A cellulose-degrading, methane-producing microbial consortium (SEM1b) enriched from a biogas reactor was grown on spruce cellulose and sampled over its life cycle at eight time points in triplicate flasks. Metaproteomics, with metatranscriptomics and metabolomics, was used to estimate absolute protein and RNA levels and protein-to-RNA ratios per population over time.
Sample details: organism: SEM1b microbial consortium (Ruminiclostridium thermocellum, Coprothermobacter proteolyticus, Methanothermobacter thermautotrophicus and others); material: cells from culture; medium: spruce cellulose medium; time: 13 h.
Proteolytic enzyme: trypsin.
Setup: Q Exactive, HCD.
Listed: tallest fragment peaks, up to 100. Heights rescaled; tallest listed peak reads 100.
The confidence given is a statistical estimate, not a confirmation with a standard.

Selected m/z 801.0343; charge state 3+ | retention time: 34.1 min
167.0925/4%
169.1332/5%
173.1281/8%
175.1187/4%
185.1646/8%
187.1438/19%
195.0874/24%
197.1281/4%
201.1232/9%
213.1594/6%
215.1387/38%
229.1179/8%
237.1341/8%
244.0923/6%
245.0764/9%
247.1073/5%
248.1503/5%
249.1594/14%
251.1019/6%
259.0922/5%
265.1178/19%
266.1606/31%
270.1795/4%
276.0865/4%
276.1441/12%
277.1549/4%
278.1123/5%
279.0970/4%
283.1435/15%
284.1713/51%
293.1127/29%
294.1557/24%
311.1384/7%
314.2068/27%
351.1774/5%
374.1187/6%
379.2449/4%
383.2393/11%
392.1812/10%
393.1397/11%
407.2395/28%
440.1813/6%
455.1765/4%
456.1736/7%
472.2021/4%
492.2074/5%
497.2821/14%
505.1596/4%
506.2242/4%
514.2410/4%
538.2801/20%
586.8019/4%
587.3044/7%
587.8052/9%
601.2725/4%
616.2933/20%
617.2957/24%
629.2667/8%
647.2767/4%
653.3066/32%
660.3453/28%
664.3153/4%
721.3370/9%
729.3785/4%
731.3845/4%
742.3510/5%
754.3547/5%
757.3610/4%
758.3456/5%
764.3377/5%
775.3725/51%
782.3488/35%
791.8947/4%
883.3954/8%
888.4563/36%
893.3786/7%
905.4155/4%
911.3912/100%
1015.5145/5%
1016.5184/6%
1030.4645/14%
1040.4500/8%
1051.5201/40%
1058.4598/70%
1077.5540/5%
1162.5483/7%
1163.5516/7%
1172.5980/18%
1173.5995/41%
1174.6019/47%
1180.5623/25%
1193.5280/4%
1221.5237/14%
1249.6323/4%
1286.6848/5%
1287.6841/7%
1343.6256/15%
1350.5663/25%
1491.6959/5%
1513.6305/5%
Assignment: HGVIMDEEFYEYIDYNVHK
Reliability: confident, 99%
Competing matches: -
Mods: none | Theoretical neutral mass: 2400.0732 Da | Explained intensity: 72% | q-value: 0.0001 | Protein match: 3-dehydroquinate synthase (aroB, A3DDJ2) | Protein positions: 188-206 | Order taken from the database: H1-G2, H18-K19
What each peak is:
y2 284.1713
y3 383.2393
y4 497.2821
y5 660.3453
y6 775.3725
y7 888.4563
y8 1051.5201
y9 1180.5623
y10 1343.6256
b2 195.0874
b3 294.1557
b4 407.2395
b5 538.2801
b6 653.3066
b7 782.3488
b8 911.3912
b9 1058.4598
b10 1221.5237
b11 1350.5663
b12 1513.6305
y6-H2O 757.3610
y6-NH3 758.3456
y9-H2O 1162.5483
b3-H2O 276.1441
b7-H2O 764.3377
b8-H2O 893.3786
b9-H2O 1040.4500
a2 167.0925
a3 266.1606
a4 379.2449
a7 754.3547
a8 883.3954
a9 1030.4645
a10 1193.5280
int(VI-CO) 185.1646
int(ID-CO) 201.1232
int(VI) 213.1594
int(ID) 229.1179
int(VH) 237.1341
int(DE) 245.0764
int(YI-CO) 249.1594
int(DY-CO) 251.1019
int(EE) 259.0922
int(YE-CO) 265.1178
int(GVI) 270.1795
int(YI) 277.1549
int(YN) 278.1123
int(DY) 279.0970
int(FY-CO) 283.1435
int(YE) 293.1127
int(FY) 311.1384
int(NVH) 351.1774
int(DEE) 374.1187
int(YID) 392.1812
int(DYN) 393.1397
int(EFY) 440.1813
int(YEY) 456.1736
int(DYNV) 492.2074
int(MDEE) 505.1596
int(IDYN) 506.2242
int(YNVH) 514.2410
y9-H2O isotope 1163.5516